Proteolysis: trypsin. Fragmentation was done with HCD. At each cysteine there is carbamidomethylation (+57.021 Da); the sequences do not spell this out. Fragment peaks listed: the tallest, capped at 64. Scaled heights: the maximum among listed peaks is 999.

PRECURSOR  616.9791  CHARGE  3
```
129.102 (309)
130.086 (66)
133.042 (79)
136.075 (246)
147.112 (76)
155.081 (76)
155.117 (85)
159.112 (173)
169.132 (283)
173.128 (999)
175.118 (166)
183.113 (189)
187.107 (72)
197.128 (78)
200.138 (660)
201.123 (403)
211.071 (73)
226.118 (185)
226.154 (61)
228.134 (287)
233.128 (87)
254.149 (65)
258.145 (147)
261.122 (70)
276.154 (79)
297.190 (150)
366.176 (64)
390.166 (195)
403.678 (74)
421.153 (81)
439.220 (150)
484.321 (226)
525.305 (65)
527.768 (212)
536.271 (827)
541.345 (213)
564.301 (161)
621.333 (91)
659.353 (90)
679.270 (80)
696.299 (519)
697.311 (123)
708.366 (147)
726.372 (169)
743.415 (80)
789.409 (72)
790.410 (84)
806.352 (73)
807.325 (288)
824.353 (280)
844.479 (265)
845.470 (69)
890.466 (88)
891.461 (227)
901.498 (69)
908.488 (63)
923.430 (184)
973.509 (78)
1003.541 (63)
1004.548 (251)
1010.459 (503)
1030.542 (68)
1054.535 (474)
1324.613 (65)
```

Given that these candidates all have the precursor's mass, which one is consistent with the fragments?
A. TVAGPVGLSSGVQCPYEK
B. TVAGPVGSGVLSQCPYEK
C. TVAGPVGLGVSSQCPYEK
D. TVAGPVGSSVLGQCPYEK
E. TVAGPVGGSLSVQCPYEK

TVAGPVGGSLSVQCPYEK, option E. Counting the matched b and y ions gives 10 for A, 10 for B, 9 for C, 9 for D and 12 for E.

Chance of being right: 99%
Ion assignments: 173.13 is a2; 536.27 is y4; 200.14 is internal-VQ-CO; 696.30 is y5; 1010.46 is y8; 201.12 is b2; 129.10 is y1-H2O; 807.33 is y6-NH3; 228.13 is internal-VQ; 169.13 is internal-PV-CO; 824.35 is y6; 136.08 is immonium Y; 390.17 is internal-PYE; 183.11 is b2-H2O; 226.12 is internal-AGP; 923.43 is y7; 159.11 is internal-SV-CO; 726.37 is b9; 439.22 is y3; 258.15 is y2-H2O; 708.37 is b9-H2O; 621.33 is b8-H2O; 233.13 is internal-PY-CO; 421.15 is internal-CPY; 679.27 is y5-NH3; 276.15 is y2; 133.04 is immonium C(cam); 197.13 is internal-PV; 147.11 is y1; 155.08 is internal-GP; 403.68 is y6-H2O++; 806.35 is y6-H2O; 187.11 is internal-SV; 261.12 is internal-PY; 130.09 is y1-NH3; 1324.61 is y12; 254.15 is b3-H2O; 525.31 is b6; 908.49 is b11-H2O